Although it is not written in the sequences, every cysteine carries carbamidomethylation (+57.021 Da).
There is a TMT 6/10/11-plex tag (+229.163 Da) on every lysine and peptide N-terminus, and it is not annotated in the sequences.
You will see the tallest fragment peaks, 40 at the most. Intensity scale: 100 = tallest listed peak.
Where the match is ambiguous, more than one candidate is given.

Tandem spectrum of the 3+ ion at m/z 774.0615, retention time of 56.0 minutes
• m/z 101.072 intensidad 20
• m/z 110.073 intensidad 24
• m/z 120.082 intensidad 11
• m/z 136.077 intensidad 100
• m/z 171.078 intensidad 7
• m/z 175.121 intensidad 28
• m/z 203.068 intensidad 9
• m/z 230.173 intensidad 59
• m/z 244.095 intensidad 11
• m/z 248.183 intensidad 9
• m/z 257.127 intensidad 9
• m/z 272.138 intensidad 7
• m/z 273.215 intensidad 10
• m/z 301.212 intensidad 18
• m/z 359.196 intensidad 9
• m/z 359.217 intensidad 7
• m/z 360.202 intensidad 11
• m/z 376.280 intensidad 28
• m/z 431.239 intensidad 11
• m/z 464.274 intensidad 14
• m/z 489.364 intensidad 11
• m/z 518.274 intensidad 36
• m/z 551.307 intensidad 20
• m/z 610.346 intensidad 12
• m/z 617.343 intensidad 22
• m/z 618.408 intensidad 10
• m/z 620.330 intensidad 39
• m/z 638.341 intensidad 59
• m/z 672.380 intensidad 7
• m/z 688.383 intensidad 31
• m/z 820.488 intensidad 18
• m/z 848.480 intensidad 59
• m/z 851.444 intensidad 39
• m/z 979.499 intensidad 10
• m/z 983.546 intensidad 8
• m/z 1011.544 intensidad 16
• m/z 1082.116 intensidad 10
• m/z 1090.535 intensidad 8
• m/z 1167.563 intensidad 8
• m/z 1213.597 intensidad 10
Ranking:
1) AYSSPLYSDQQYAVSAANR [very high]
PTMs: only the fixed ones
Formula: C99[13C]4H155N26[15N]O34
Calculated monoisotopic mass: 2319.1334 Da
Precursor error: +12.6 ppm
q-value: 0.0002
Observed mass: 2319.163 Da
Residues the ladder does not order: P5-L6, S8-D9, A17-N18
Assigned peaks:
- 101.07: imm Q
- 136.08: imm Y
- 175.12: y1
- 203.07: int SD
- 230.17: tag ion
- 244.10: int DQ
- 257.13: int QQ
- 272.14: y2-NH3
- 273.22: a1
- 301.21: b1
- 360.20: y3
- 431.24: y4
- 464.27: b2
- 518.27: y5
- 551.31: b3
- 610.35: a4
- 617.34: y6
- 620.33: b4-H2O
- 638.34: b4
- 688.38: y7
- 820.49: a6
- 848.48: b6
- 851.44: y8
- 979.50: y9
- 983.55: a7
- 1011.54: b7
- 1090.54: y10-NH3
- 1213.60: b9

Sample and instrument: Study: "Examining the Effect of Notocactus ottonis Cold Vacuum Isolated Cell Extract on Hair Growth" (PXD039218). Skin proteins extracted, FASP trypsin digestion, TMT 10-plex labelling, basic pH reversed-phase stage-tip fractionation into 12 fractions, LC-MS/MS on Q Exactive. Recorded for this sample: organism: Mus musculus; material: skin; treatment: vehicle (propylene glycol, ethanol, water); time: 1 week; fraction: 4. The proteins were cleaved with trypsin. Instrument: Q Exactive (fragmentation by HCD).